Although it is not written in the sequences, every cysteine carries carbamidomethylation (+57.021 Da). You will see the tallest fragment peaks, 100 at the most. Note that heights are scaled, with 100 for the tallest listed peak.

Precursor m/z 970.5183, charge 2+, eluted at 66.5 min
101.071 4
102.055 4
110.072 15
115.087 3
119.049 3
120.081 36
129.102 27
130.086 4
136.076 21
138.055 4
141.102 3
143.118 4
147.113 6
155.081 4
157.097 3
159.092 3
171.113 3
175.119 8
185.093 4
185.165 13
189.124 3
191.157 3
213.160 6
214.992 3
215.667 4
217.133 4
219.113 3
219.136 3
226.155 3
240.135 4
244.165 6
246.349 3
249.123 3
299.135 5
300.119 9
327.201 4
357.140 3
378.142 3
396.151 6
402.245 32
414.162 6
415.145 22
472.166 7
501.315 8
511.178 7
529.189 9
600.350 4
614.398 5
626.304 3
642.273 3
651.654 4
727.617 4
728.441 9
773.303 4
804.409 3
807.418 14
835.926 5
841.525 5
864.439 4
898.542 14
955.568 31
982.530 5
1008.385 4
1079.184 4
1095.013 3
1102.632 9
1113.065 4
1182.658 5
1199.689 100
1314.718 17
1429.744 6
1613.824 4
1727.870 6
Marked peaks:
175.12  y(1)
402.25  y(4)
501.32  y(5)
614.40  y(6)
728.44  y(7)
841.53  y(8)
898.54  y(9)
955.57  y(10)
1102.63  y(11)
1199.69  y(12)
600.35  y(12)^2+
1314.72  y(13)
1429.74  y(14)
1613.82  y(16)
807.42  y(16)^2+
835.93  y(17)^2+
1727.87  y(18)
864.44  y(18)^2+
213.16  b(2)
327.20  b(4)
1182.66  y(12)-17
185.17  a(2)
129.10  int(VG-28)
143.12  int(LG-28)
155.08  int(GP)
157.10  int(VG)
171.11  int(LG)
185.09  int(PS)
299.14  int(GGPS)
300.12  int(PSD)
357.14  int(GPSD)
415.15  int(PSDD)
120.08  immonium F
Match: VLGGPSDDPFGGLNLVGGLR
Match probability: 0.99
Molecular formula: C86H138N24O27
Monoisotopic mass: 1939.0163 Da
Error: +2.9 ppm
Protein: Uncharacterized oxidoreductase Rv3410c (guaB3, P9WKI5)
Protein positions: 333-352
Neutral mass: 1939.022 Da

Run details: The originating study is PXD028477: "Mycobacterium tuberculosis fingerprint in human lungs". Organisms in this study: Homo sapiens and Mycobacterium tuberculosis H37Rv. Proof-of-concept study testing whether pulmonary tuberculosis can be diagnosed from exhaled breath condensate (EBC) by detecting Mycobacterium tuberculosis lipids, lipoarabinomannan and proteins. Label-free proteomics compared individual EBCs from smear-positive adult TB patients and culture- or smear-positive children with healthy adults, healthy children and adults with bacterial pneumonia, and followed some children during anti-TB treatment. The sample was digested using trypsin. Instrument | Q Exactive HF-X.